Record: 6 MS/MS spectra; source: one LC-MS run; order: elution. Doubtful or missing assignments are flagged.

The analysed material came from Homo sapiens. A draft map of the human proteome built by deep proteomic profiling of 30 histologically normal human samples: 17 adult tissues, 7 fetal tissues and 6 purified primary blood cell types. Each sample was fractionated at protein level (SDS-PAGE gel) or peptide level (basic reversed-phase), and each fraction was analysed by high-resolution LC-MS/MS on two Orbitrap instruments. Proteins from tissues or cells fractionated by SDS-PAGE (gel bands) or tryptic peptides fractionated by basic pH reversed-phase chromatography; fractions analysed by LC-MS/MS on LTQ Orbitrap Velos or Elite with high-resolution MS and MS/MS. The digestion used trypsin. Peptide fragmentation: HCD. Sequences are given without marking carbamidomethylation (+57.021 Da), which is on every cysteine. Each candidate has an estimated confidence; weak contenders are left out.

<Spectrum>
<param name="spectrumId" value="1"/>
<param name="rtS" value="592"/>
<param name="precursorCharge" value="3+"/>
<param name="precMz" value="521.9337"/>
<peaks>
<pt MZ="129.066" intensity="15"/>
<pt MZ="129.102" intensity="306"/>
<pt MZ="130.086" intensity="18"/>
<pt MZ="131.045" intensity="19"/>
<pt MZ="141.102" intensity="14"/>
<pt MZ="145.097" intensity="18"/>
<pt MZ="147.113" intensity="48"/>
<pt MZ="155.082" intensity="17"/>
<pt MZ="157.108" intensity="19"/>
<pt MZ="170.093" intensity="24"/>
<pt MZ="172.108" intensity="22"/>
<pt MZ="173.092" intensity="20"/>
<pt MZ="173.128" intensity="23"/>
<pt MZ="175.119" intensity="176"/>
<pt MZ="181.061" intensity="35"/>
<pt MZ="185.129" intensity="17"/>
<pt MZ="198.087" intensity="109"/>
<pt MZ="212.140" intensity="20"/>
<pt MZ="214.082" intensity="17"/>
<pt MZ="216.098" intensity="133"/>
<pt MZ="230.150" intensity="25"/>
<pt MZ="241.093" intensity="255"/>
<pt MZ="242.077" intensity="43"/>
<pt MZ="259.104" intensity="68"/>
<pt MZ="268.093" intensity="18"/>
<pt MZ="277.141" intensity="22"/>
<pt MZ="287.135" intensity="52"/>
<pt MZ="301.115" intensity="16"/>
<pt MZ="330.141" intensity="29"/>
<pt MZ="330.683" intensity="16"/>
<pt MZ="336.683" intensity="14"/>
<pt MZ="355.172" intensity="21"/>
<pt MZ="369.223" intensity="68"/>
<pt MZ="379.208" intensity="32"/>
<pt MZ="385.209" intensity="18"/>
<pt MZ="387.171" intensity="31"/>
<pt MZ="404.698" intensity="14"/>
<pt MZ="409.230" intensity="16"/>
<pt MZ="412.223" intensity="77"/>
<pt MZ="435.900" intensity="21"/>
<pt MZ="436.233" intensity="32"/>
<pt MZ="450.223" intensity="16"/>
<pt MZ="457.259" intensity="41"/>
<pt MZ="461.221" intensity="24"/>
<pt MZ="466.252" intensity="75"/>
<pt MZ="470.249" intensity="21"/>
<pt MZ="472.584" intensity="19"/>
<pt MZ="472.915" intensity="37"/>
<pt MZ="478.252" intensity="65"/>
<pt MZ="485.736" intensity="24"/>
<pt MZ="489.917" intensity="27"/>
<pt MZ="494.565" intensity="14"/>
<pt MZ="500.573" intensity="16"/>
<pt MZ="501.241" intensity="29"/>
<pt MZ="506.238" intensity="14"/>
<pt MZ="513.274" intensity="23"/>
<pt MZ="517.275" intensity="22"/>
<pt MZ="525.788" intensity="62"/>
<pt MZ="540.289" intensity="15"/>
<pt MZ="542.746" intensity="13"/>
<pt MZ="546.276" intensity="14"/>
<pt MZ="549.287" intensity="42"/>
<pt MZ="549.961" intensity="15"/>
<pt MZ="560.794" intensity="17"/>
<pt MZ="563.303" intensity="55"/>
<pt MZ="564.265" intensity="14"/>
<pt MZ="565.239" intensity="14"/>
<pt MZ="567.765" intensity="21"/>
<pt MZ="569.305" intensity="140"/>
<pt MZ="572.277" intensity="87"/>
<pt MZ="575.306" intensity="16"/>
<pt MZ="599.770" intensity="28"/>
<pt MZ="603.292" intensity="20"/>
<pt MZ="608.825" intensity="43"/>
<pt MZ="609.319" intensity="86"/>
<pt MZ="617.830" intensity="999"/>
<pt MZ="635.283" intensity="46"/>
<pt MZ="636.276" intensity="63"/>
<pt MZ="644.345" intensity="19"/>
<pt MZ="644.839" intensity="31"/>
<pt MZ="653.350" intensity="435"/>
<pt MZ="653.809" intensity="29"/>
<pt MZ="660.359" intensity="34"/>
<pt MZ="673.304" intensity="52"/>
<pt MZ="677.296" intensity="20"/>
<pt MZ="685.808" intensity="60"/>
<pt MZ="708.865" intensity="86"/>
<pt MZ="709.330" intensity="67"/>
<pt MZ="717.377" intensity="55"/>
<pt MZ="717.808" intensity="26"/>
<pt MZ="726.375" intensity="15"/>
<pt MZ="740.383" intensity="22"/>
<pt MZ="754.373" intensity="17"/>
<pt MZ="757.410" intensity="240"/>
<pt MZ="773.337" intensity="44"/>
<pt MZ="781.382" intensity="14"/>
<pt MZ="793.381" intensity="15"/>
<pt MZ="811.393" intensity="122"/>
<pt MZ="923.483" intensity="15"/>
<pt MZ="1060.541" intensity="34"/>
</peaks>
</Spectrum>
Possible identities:
- [Carbamyl]-SQAPSHRPPPPGHR	0.99
Modifications: carbamylation on the N-terminus | Formula: C66H102N26O19 | Precursor error: -1.4 ppm | Share of listed intensity explained: 59%
Peak assignments:
- b1, 131.045
- PG internal, 155.082
- y1-H2O, 157.108
- y1, 175.119
- b2-H2O, 241.093
- b2-NH3, 242.077
- b2, 259.104
- b3, 330.141
- y6++, 330.683
- y7++, 379.208
- y11+++, 412.223
- y12+++, 435.900
- y12+++ isotope, 436.233
- y8++, 457.259
- y4, 466.252
- PSHR internal, 478.252
- y9-NH3++, 517.275
- y9++, 525.788
- y5-NH3, 546.276
- y10-NH3++, 560.794
- y5, 563.303
- y10++, 569.305
- PSHRP internal, 575.306
- y11-H2O++, 608.825
- y11-NH3++, 609.319
- y11++, 617.830
- y12-H2O++, 644.345
- y12-NH3++, 644.839
- y12++, 653.350
- y6, 660.359
- y13-NH3++, 708.865
- y13++, 717.377
- y7-NH3, 740.383
- y7, 757.410

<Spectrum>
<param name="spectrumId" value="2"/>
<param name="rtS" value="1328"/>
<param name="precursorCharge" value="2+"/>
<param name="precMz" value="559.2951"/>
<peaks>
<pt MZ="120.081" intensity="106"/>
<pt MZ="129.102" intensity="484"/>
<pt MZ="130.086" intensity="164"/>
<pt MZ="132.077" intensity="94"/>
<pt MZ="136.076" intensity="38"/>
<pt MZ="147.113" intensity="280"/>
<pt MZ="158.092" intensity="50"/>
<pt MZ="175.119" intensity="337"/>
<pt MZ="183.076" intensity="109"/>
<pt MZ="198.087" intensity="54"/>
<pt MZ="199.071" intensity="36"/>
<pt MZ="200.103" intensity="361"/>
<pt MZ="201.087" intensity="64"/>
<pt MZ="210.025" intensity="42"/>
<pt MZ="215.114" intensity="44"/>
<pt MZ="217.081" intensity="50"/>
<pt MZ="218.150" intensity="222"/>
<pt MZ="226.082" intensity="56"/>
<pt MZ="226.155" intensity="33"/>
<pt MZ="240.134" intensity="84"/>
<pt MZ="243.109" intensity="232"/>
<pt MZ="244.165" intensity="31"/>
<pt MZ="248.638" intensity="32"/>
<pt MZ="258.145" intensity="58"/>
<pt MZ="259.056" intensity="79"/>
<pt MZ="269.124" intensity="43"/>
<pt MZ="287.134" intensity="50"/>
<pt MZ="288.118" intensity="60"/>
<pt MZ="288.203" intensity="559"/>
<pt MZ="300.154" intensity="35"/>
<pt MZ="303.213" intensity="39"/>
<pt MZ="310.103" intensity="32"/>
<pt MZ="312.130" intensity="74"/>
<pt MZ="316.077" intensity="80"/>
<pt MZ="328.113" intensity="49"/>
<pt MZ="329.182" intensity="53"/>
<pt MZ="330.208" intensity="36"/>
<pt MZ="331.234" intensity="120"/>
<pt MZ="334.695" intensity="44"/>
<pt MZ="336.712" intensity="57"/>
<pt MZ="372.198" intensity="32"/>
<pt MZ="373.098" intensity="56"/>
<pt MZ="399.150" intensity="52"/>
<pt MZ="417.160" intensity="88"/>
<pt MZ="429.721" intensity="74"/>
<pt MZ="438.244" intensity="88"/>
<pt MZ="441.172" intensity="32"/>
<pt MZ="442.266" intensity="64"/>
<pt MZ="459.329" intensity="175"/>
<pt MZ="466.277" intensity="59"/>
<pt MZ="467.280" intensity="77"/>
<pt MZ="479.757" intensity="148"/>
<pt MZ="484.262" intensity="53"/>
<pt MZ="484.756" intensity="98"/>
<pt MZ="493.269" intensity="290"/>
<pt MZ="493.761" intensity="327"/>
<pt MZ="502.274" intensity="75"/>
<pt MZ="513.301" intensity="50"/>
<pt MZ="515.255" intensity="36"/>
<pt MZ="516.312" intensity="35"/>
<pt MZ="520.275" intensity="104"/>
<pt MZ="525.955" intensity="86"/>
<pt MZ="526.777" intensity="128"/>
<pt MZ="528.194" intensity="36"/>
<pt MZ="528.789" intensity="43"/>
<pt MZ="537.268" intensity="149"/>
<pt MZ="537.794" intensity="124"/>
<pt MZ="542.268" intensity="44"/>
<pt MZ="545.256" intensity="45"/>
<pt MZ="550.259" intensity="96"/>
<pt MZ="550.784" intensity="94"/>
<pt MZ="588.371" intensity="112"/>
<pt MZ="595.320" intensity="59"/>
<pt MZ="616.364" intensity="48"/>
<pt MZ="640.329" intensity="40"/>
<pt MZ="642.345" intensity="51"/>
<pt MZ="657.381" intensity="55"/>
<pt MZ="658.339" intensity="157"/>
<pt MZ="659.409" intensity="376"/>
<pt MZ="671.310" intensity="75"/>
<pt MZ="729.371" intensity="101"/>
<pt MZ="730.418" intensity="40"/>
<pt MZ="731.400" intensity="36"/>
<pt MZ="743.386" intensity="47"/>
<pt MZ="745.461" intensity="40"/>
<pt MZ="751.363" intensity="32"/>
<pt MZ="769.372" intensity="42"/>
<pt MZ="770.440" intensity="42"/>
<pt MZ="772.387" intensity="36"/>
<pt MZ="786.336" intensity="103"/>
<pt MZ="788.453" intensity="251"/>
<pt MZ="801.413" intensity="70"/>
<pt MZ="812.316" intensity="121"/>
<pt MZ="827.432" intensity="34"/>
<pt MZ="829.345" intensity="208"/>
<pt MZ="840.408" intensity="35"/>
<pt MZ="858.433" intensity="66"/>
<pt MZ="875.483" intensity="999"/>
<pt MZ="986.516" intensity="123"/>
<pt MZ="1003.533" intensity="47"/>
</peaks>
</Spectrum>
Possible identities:
- [Carbamyl]-AQSEAEKLAK	0.99
Modifications: carbamylation on the N-terminus | Formula: C46H80N14O18 | Precursor error: -1.7 ppm | Share of listed intensity explained: 46%
Peak assignments:
- y1-H2O, 129.102
- y1-NH3, 130.086
- y1, 147.113
- a2, 215.114
- y2, 218.150
- b2-NH3, 226.082
- b2, 243.109
- SEA internal, 288.118
- b3-H2O, 312.130
- AEK internal, 329.182
- y6++, 330.208
- y3, 331.234
- SEAE internal, 417.160
- y8++, 438.244
- b4-H2O, 441.172
- AEKL internal, 442.266
- y4, 459.329
- y9-H2O++, 493.269
- y9-NH3++, 493.761
- y9++, 502.274
- parent-NH3++, 550.784
- y5, 588.371
- y6, 659.409
- y7-H2O, 770.440
- y7, 788.453
- y8, 875.483
- y9-NH3, 986.516
- y9, 1003.533

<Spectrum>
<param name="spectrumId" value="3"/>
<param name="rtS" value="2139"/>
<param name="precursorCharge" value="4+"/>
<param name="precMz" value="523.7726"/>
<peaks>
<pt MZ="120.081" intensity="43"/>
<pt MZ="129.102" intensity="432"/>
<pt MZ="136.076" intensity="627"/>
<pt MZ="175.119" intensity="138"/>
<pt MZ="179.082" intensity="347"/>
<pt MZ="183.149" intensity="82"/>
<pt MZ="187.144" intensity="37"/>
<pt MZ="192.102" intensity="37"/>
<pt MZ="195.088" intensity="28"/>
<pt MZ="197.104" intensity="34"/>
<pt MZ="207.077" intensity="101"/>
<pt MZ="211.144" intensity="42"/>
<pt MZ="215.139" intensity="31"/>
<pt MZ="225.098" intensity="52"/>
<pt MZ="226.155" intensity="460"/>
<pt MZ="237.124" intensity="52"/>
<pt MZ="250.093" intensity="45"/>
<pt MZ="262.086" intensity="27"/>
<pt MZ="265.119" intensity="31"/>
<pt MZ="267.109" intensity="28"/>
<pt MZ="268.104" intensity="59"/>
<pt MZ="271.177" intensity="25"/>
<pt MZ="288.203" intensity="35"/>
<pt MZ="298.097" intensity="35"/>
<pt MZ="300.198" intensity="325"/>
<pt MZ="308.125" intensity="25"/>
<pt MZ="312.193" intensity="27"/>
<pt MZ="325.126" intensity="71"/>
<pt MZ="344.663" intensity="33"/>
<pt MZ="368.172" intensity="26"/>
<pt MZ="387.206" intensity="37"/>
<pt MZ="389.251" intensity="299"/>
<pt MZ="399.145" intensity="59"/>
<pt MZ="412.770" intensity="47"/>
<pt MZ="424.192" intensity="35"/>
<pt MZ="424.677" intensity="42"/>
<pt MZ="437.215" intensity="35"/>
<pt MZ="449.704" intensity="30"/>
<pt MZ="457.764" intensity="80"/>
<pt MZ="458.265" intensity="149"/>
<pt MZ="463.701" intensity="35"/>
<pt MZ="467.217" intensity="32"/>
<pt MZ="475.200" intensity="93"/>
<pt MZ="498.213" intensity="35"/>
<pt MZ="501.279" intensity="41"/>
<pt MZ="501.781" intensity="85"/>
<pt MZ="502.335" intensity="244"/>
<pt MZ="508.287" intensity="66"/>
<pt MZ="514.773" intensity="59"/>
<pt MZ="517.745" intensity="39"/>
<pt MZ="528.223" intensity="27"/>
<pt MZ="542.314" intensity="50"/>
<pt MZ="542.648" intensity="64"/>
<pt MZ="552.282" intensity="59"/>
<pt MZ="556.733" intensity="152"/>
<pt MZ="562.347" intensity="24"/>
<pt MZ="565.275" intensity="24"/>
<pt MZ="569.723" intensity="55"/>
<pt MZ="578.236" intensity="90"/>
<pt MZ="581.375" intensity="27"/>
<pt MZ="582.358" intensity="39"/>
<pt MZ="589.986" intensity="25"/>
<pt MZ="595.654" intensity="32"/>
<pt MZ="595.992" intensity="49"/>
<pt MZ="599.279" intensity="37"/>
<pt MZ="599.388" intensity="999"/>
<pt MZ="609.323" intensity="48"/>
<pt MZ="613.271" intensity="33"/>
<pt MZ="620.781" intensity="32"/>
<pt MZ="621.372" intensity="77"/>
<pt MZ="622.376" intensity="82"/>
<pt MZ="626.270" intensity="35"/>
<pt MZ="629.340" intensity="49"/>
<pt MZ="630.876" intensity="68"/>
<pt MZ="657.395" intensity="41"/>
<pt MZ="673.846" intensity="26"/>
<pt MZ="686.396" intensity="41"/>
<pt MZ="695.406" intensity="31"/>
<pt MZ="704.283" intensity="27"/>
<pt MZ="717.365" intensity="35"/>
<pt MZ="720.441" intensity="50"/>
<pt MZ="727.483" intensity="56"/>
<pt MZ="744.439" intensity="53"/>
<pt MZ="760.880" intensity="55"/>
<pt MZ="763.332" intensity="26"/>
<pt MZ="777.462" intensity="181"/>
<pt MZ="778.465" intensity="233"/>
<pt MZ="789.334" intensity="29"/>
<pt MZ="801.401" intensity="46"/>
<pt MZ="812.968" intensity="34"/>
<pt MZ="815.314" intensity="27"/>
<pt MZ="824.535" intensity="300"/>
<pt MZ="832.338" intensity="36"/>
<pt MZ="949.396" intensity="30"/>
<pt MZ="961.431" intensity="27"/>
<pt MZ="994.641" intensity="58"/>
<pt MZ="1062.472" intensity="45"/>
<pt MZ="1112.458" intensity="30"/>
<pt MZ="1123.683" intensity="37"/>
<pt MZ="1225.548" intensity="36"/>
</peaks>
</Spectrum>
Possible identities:
- [Carbamyl]-YTCHVQHEGLPKPLTLR	0.99
Modifications: carbamylation on the N-terminus | Formula: C92H146N28O26S | Precursor error: -3.4 ppm | Share of listed intensity explained: 62%
Peak assignments:
- Imm-Y, 136.076
- y1, 175.119
- a1, 179.082
- LP-CO internal, 183.149
- LT-CO internal, 187.144
- b1, 207.077
- LP internal, 211.144
- LT internal, 215.139
- PK internal, 226.155
- TC internal, 262.086
- HE internal, 267.109
- y2-NH3, 271.177
- y2, 288.203
- CH internal, 298.097
- y5++, 300.198
- b2, 308.125
- PLT internal, 312.193
- y3, 389.251
- TCH internal, 399.145
- y7++, 412.770
- HEGL internal, 437.215
- TCHV internal, 498.213
- y4, 502.335
- y14+++, 542.314
- y14+++ isotope, 542.648
- y10++, 562.347
- b9-NH3++, 569.723
- b9++, 578.236
- y5-H2O, 581.375
- y5-NH3, 582.358
- y15+++, 595.654
- y15+++ isotope, 595.992
- y5, 599.388
- b10-NH3++, 626.270
- y16+++, 629.340
- y11++, 630.876
- y12-NH3++, 686.396
- b5, 704.283
- y6, 727.483
- y13++, 744.439
- y14++, 812.968
- b6-NH3, 815.314
- y7, 824.535
- b6, 832.338
- y9, 994.641
- y10, 1123.683

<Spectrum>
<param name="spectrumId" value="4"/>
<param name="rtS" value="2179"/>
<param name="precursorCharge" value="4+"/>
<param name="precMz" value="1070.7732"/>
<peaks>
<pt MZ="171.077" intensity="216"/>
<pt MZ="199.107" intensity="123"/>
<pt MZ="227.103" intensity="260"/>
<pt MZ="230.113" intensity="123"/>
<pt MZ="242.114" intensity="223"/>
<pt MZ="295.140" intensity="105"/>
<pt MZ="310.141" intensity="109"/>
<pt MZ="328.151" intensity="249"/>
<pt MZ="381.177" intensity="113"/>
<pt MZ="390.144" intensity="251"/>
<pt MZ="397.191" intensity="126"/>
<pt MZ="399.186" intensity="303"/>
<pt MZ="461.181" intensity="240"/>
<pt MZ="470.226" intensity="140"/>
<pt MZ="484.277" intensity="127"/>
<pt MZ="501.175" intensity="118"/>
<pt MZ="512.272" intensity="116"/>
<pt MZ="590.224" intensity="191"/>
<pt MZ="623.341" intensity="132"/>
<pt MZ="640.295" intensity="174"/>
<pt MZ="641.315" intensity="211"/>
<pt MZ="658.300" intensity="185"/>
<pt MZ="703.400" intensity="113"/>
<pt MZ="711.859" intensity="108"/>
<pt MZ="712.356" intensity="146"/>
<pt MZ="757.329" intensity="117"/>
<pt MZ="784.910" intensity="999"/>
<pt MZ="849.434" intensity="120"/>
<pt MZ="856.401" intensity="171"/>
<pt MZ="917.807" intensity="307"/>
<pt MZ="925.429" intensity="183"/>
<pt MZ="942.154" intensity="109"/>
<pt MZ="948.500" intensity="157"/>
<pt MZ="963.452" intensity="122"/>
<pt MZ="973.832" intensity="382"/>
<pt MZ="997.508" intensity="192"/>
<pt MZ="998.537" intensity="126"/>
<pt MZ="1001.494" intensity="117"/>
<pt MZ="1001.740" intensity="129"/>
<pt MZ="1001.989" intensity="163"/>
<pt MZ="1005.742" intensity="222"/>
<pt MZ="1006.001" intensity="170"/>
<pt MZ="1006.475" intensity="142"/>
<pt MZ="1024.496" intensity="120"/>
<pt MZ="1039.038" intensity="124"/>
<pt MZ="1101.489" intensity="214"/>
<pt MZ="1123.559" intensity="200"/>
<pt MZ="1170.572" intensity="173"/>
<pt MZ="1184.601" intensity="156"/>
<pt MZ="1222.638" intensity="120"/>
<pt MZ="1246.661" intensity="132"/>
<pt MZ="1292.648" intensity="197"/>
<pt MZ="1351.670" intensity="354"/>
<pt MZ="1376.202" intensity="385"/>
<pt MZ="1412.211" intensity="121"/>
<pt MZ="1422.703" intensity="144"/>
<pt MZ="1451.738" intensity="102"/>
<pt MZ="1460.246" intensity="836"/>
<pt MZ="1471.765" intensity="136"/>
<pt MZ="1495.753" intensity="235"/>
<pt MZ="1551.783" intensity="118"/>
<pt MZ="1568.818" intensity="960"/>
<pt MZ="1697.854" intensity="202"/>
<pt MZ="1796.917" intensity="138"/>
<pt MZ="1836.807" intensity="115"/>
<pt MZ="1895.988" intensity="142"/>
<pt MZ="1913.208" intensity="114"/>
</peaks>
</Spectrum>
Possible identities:
- STAPETAIECTQAPAPASEDEKVVVEPPEGEEKVEKAEVK at M+1	0.65
- STAPETAIECTQ[Deamidated]APAPASEDEKVVVEPPEGEEKVEKAEVK	0.25
Either deamidation, or the instrument picked a heavier isotope.
Peak assignments for the first candidate:
- b2-H2O, 171.077
- PE-CO internal, 199.107
- PE internal, 227.103
- TQ internal, 230.113
- b3-H2O, 242.114
- PET-H2O internal, 310.141
- PET internal, 328.151
- PPEG internal, 381.177
- CTQ internal, 390.144
- TAPE internal, 399.186
- CTQA internal, 461.181
- PETAI internal, 512.272
- y11++, 623.341
- b7-H2O, 640.295
- PETAIE internal, 641.315
- b7, 658.300
- y6, 703.400
- y14++, 784.910
- y15++, 849.434
- y25+++, 917.807
- y17++, 948.500
- y27+++, 973.832
- y28+++, 997.508
- y37++++, 1005.742
- y37++++ isotope, 1006.001
- y25++, 1376.202
- y27-NH3++, 1451.738
- y27++, 1460.246
- y13, 1471.765
- y28++, 1495.753
- y14-NH3, 1551.783
- y14, 1568.818
- y15, 1697.854
- y16, 1796.917
- y17, 1895.988

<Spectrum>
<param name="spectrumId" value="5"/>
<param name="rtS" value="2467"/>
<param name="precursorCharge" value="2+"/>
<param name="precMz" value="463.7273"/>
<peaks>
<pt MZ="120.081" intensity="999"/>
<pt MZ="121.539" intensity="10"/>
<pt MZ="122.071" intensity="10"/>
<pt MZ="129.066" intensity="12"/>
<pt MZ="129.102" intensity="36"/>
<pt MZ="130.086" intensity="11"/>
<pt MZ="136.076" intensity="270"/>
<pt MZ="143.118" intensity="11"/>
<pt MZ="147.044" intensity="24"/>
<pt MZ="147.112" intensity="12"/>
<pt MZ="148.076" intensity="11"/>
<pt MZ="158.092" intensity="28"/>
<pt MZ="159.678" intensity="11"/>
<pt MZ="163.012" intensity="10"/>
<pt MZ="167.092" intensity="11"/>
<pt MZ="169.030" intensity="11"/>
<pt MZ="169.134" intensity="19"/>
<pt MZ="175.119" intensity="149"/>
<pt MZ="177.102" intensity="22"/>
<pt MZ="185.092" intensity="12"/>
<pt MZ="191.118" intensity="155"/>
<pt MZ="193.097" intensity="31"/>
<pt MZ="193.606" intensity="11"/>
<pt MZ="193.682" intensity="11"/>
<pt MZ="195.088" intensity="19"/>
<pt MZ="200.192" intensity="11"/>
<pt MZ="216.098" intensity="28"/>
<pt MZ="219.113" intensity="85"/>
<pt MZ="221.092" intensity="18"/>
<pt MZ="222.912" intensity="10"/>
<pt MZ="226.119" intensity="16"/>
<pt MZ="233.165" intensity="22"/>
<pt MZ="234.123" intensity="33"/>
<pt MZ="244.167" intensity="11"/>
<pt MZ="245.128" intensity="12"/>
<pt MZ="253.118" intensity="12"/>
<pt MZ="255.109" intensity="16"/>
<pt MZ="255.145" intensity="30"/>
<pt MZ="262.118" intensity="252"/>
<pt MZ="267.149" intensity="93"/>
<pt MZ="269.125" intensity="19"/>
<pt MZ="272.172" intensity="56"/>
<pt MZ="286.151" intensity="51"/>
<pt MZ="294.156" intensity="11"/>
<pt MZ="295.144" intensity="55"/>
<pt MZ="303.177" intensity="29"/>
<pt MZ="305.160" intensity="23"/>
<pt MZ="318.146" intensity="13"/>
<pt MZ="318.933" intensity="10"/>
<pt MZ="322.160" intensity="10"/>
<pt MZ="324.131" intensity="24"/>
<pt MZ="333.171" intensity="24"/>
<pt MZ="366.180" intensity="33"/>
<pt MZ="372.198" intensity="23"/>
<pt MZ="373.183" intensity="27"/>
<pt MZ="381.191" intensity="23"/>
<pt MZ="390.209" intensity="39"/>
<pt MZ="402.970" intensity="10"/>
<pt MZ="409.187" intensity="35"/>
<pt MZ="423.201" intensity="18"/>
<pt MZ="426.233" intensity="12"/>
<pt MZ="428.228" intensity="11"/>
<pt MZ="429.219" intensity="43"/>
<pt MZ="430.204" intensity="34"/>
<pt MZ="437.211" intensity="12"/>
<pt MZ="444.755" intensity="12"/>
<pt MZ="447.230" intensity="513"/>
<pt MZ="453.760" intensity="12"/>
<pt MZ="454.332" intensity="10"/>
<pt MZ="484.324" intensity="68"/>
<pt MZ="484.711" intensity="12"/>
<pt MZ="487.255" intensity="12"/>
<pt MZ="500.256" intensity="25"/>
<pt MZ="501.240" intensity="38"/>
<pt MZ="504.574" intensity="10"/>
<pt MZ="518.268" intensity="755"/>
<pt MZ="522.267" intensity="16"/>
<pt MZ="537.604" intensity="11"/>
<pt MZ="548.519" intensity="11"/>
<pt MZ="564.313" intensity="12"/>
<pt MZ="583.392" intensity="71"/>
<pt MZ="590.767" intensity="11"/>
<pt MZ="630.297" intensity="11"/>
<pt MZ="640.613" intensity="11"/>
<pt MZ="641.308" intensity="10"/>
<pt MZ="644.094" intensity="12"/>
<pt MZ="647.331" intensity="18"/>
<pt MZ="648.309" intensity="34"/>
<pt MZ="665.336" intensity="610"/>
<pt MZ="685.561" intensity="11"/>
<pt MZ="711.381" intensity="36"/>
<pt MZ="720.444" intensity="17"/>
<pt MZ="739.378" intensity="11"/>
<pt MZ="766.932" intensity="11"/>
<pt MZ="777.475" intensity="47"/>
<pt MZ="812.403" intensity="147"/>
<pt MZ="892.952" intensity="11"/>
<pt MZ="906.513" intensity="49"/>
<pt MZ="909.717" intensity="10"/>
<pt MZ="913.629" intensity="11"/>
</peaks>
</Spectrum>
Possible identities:
- [Carbamyl]-AFFAGSQR	0.99
Modifications: carbamylation on the N-terminus | Formula: C41H59N13O12 | Precursor error: -0.6 ppm | Share of listed intensity explained: 75%
Peak assignments:
- Imm-F, 120.081
- AG internal, 129.066
- y1-NH3, 158.092
- y1, 175.119
- FA-CO internal, 191.118
- SQ internal, 216.098
- FA internal, 219.113
- a2, 234.123
- b2, 262.118
- FF-CO internal, 267.149
- y2-NH3, 286.151
- FF internal, 295.144
- y2, 303.177
- y6++, 333.171
- FFA internal, 366.180
- y3-H2O, 372.198
- y3-NH3, 373.183
- a3, 381.191
- y3, 390.209
- b3, 409.187
- FFAG internal, 423.201
- y4-H2O, 429.219
- y4-NH3, 430.204
- y4, 447.230
- y5-H2O, 500.256
- y5-NH3, 501.240
- y5, 518.268
- y6-H2O, 647.331
- y6-NH3, 648.309
- y6, 665.336
- y7, 812.403

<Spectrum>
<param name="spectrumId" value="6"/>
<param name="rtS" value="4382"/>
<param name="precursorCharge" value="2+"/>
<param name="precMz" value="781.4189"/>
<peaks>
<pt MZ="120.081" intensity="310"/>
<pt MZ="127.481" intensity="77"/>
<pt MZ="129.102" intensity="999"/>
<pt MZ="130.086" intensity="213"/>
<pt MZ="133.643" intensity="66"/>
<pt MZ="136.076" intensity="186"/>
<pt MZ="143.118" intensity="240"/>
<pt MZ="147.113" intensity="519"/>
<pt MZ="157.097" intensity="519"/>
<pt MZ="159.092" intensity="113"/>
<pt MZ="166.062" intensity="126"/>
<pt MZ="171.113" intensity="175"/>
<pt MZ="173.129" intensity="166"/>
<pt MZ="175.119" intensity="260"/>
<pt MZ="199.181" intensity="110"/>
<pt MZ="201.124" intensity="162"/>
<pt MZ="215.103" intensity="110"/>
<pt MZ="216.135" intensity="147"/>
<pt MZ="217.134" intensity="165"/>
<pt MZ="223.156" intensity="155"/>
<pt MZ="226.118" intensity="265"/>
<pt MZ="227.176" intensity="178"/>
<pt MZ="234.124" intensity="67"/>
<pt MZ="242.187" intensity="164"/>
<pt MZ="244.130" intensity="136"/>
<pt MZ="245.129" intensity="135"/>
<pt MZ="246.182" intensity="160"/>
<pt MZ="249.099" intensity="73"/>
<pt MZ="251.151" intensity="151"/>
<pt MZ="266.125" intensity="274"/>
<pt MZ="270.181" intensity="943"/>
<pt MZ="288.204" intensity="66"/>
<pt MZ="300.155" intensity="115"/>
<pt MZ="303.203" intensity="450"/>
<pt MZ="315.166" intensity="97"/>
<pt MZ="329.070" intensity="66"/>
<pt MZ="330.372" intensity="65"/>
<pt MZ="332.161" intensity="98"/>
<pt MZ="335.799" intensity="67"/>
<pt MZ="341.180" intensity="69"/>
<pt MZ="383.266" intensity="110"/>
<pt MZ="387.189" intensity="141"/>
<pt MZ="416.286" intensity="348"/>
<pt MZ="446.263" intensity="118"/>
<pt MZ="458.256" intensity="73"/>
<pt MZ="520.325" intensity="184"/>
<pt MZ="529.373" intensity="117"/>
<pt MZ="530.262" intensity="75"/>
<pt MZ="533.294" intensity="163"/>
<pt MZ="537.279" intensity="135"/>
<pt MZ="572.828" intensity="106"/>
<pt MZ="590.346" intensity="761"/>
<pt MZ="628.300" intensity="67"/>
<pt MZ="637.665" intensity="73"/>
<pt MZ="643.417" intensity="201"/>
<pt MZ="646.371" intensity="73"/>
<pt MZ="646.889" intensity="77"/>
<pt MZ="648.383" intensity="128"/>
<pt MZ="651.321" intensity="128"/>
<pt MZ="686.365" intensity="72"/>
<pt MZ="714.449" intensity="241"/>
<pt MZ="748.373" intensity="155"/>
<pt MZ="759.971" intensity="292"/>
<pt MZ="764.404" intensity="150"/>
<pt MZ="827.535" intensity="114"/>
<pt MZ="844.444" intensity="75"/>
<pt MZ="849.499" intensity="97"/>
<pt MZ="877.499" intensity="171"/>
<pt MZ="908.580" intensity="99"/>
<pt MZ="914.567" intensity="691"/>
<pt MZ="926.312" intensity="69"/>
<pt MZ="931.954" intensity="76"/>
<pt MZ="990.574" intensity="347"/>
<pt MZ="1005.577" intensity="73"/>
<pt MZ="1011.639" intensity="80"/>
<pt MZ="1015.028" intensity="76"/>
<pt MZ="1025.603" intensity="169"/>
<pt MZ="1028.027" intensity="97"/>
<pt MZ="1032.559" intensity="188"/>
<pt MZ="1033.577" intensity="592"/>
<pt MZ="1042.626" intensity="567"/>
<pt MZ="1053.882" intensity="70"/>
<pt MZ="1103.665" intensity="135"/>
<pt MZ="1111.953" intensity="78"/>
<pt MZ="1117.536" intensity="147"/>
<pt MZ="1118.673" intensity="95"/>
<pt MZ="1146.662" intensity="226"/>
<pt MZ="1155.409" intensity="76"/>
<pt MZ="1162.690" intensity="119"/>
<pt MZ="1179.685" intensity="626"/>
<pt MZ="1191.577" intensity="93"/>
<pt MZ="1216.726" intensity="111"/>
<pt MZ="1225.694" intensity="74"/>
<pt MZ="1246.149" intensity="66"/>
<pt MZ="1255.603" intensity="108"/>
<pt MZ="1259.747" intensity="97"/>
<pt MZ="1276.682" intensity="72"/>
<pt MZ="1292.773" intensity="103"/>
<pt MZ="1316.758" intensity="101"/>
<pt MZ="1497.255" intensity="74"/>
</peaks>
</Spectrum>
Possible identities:
- [Acetyl]-NILHQGQEAILQR	0.50
- none of these	0.50
Peak assignments:
- y1, 175.119